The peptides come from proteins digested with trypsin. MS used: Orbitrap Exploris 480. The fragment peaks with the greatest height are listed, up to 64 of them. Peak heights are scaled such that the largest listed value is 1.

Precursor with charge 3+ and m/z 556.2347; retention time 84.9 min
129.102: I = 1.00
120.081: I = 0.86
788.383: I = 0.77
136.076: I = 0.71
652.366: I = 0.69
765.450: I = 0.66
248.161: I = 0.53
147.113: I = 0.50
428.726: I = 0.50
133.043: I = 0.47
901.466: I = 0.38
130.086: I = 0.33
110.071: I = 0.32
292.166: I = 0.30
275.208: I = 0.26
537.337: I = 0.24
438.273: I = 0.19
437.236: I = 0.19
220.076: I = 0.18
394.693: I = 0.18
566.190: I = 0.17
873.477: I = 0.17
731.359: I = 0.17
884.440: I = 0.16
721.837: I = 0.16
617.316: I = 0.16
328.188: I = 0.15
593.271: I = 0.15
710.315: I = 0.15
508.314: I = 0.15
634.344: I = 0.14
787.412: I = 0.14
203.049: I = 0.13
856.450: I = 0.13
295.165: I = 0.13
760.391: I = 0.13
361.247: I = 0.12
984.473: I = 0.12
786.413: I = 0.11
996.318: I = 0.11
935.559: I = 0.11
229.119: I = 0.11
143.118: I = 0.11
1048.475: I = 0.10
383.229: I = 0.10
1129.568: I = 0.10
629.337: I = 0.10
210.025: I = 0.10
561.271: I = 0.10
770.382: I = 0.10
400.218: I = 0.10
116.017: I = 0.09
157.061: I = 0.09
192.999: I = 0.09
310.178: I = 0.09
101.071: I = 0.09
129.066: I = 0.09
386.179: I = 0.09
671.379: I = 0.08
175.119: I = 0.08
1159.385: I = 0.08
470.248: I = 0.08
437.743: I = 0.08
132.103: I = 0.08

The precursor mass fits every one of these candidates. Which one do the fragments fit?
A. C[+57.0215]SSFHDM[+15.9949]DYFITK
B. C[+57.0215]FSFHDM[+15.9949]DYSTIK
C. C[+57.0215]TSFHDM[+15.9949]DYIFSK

A
Matching the b and y ions to the spectrum gives 11 for A, 2 for B and 1 for C.

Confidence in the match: firm
Assigned peaks:
H immonium 110.07
F immonium 120.08
y1-H2O 129.10
y1-NH3 130.09
a1 133.04
Y immonium 136.08
y1 147.11
a2 220.08
y2 248.16
y3 361.25
y4 508.31
y9-CH4SO++ 561.27
y9++ 593.27
y5 671.38
y11++ 710.32
y6 786.41
y8-CH4SO 984.47
b8 996.32
y8 1048.48
b9 1159.39
Likely co-fragmented peptide: GGARQFNGLIDVYKK (3+), giving y2 275.21, y3 438.27, b5 470.25, y4 537.34, b6 617.32, y5 652.37, b7 731.36, y6 765.45, b8 788.38, b9 901.47, y8 935.56